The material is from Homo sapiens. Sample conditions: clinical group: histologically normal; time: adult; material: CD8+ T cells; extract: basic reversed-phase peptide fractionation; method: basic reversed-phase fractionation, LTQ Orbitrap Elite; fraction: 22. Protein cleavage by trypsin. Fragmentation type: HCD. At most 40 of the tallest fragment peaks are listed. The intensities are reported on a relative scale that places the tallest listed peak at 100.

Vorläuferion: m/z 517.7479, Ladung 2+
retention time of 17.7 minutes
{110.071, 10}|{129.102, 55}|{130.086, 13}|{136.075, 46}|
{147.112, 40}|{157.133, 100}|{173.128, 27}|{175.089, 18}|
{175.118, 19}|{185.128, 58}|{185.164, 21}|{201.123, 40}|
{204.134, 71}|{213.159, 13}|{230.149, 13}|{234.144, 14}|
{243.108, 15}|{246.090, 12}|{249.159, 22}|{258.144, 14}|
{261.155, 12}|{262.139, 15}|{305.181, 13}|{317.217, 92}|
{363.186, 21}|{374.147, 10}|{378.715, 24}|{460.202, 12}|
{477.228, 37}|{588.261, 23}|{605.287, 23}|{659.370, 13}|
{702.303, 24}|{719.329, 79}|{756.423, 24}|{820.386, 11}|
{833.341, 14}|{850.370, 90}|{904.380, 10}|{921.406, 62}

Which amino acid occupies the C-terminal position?
K = lysine.

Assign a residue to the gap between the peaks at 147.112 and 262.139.
The observed gap, 115.027, agrees with the residue mass of aspartate (D), 115.027.

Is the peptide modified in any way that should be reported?
None to report.

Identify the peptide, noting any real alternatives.
LAMNQNTDK
Est. probability: 90%

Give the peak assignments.
  129.102 y1-H2O
  130.086 y1-NH3
  147.112 y1
  157.133 a2
  185.128 b2
  243.108 internal NQ
  246.090 internal MN
  262.139 y2
  363.186 y3
  374.147 internal MNQ
  460.202 y4-NH3
  477.228 y4
  588.261 y5-NH3
  605.287 y5
  702.303 y6-NH3
  719.329 y6
  833.341 y7-NH3
  850.370 y7
  904.380 y8-NH3
  921.406 y8

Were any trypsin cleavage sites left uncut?
Count: 0.

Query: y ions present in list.
y1, y2, y3, y4, y5, y6, y7 and y8.

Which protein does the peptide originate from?
Transcriptional regulator ATRX (ATRX, P46100), residues 38 to 46.

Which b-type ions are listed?
b2.